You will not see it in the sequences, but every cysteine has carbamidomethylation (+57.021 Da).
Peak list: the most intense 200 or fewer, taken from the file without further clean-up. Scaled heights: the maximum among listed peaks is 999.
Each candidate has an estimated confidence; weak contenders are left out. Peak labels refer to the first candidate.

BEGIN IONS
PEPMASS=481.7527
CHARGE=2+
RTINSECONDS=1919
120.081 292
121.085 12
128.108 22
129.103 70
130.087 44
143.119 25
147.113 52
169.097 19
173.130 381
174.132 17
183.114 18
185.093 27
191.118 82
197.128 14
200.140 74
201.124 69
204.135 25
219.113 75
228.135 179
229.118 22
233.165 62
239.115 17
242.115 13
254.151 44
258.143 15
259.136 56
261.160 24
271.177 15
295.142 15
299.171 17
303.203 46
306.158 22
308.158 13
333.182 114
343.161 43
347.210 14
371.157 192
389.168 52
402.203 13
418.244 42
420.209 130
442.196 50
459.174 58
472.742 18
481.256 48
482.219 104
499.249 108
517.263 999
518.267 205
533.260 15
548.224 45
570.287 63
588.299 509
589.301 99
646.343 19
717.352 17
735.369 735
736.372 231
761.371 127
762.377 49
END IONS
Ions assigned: 147.113 (y1+ +K); 333.182 (y3+ +GE); 420.209 (y4+ +S); 517.263 (y5+ +P); 259.136 (y5++); 588.299 (y6+ +A); 735.369 (y7+ +F); 228.135 (b3+ +GGI); 129.103 (y1-H2O+); 130.087 (y1-NH3+); 258.143 (y2-H2O+); 402.203 (y4-H2O+); 499.249 (y5-H2O+); 570.287 (y6-H2O+); 717.352 (y7-H2O+); 200.140 (a3+); 472.742 (p-H2O++); 169.097 (internal AP); 185.093 (internal PS); 191.118 (internal FA-CO); 219.113 (internal FA); 233.165 (internal IF-CO); 242.115 (internal PSG); 261.160 (internal IF); 371.157 (internal PSGE); 120.081 (imm F); 121.085 (imm F isotope); 518.267 (y5+ isotope); 589.301 (y6+ isotope); 736.372 (y7+ isotope)
Proposed sequence: GGIFAPSGEK (confidence 99%)
Chemical formula: C43H67N11O14
Calculated monoisotopic mass: 961.4869 Da
Intensity explained: 76%
Bond coverage: 6 of 9
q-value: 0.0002
Source protein: Carbon-nitrogen hydrolase family protein (BruAb1_1854, Q57B17)
Position in protein: 100-109
Organism: Brucella abortus
Precursor neutral mass: 961.491 Da
Order not fixed by the main ion series: G1-I3, G8-E9
Looks chimeric with: TVDIDDVGK/2 at m/z 481.25, with 201.124 (b2+); 204.135 (y2+); 303.203 (y3+); 533.260 (y5+); 646.343 (y6+); 761.371 (y7+)

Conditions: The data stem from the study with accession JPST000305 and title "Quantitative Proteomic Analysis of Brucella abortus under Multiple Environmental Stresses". Taxon: Brucella abortus. The sample: strain: 104-M; material: cells. The peptides result from digestion with trypsin. The instrument in this experiment was Q Exactive.